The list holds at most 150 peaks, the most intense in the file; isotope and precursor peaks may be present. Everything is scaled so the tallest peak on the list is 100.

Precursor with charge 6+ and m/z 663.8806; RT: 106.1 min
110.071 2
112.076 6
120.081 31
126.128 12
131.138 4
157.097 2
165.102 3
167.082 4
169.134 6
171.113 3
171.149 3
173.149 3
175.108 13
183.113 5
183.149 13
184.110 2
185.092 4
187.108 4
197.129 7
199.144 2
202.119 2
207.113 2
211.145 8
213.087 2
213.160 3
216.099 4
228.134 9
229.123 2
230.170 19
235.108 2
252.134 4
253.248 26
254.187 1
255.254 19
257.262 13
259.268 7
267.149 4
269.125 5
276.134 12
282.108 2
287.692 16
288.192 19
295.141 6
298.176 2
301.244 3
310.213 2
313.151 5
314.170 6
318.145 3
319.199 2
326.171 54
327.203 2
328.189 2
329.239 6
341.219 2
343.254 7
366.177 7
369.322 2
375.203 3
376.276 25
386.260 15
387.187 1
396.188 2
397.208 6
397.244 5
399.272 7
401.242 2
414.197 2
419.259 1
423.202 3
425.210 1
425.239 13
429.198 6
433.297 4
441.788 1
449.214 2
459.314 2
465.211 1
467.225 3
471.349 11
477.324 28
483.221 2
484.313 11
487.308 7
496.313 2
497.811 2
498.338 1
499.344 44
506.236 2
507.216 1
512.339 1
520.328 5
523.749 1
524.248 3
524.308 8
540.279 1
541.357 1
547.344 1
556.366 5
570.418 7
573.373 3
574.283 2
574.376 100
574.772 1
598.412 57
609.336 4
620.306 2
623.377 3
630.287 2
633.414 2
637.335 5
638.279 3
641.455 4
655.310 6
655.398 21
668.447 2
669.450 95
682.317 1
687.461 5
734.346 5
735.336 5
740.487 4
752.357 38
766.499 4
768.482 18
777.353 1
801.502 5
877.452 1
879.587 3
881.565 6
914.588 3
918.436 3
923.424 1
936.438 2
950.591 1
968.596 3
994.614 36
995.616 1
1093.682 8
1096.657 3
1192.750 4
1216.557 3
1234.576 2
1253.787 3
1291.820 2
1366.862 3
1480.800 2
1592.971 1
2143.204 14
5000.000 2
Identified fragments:
* 376.28 = y1 +K[TMT6plex]
* 477.32 = y2 +T
* 574.38 = y3 +P
* 287.69 = y3^2+
* 687.46 = y4 +I
* 801.50 = y5 +N
* 914.59 = y6 +L
* 329.24 = b1 +[TMT6plex]-V
* 386.26 = b2 +G
* 499.34 = b3 +L
* 598.41 = b4 +V
* 669.45 = b5 +A
* 766.50 = b6 +P
* 879.59 = b7 +I
* 994.61 = b8 +D
* 1093.68 = b9 +V
* 1192.75 = b10 +V
* 1291.82 = b11 +V
* 459.31 = y2-H2O
* 556.37 = y3-H2O
* 301.24 = a1
* 471.35 = a3
* 570.42 = a4
* 641.46 = a5
* 157.10 = int(PS-CO)
* 167.08 = int(PS-H2O)
* 169.13 = int(VP-CO)
* 171.11 = int(GL)
* 171.15 = int(VV-CO)
* 183.15 = int(PI-CO)
* 185.09 = int(PS)
* 197.13 = int(VP)
* 199.14 = int(VV)
* 207.11 = int(SF-CO)
* 211.15 = int(PI)
* 213.09 = int(DP)
* 213.16 = int(LV)
* 216.10 = int(NT)
* 228.13 = int(QV)
* 235.11 = int(SF)
* 252.13 = int(PPG)
* 269.13 = int(PGN)
* 276.13 = int(FQ)
* 295.14 = int(PSQ-H2O)
* 313.15 = int(PSQ)
* 314.17 = int(DVV)
* 326.17 = int(PID)
* 327.20 = int(VLN)
* 328.19 = int(IDV)
* 341.22 = int(QVL)
* 366.18 = int(PPGN)
* 375.20 = int(FQV)
* 387.19 = int(TGLD)
* 397.21 = int(APID)
* 414.20 = int(PSQT)
* 423.20 = int(FFQ)
* 425.24 = int(PIDV)
* 467.23 = int(PPGNT)
* 483.22 = int(TSFF)
* 524.25 = int(PPGNTG)
* 524.31 = int(PIDVV)
* 540.28 = int(PGNTGL)
* 623.38 = int(PIDVVV)
* 120.08 = imm(F)
* 230.17 = tag ion
* 126.13 = reporter ion
* 131.14 = reporter ion
* 995.62 = b8 M+1
Interpretation: [TMT6plex]-VGLVAPIDVVVPPGNTGLDPSQTSFFQVLNIPTK[TMT6plex] (0.99)
Formula: C178[13C]8H299N41[15N]2O52 | Theoretical neutral mass: 3977.2283 Da | Bond coverage: 17 of 33 | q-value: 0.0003 | Measured neutral mass: 3977.240 Da | Order not fixed by the main ion series: P12-V28
Probably co-isolated: [TMT6plex]-AK[TMT6plex]PHTIFLPQHIDADLILVVLSGK[TMT6plex] (5+), giving y2 433.30, y3 520.33, y4 633.41, b8 1366.86, b15 2143.20

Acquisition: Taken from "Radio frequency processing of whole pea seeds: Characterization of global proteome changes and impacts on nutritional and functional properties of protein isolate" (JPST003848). Origin (species): Lathyrus oleraceus subsp. oleraceus. Conditions of this sample: material: seed protein isolate. Enzymatic digestion was performed using trypsin. Mass spectrometer: Q Exactive.